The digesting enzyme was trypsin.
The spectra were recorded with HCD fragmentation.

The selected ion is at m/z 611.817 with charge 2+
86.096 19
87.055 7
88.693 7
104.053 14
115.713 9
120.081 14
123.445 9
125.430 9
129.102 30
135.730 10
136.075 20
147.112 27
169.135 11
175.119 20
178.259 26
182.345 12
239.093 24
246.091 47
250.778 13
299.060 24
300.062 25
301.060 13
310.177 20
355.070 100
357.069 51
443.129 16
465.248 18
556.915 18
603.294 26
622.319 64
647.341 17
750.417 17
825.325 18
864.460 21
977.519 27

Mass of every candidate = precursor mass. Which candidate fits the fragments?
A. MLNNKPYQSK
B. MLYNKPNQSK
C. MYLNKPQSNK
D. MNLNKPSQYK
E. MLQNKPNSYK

The answer is MNLNKPSQYK, option D. Matched b and y ions per candidate: 4 for A, 1 for B, 1 for C, 6 for D and 2 for E.

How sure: confident, 99%
Matched peaks: y5 (622.319), b2 (246.091), y1-H2O (129.102), y1 (147.112), y7 (864.460), y2 (310.177), immonium Y (136.075), immonium L/I (86.096), y6 (750.417), immonium M (104.053), immonium N (87.055)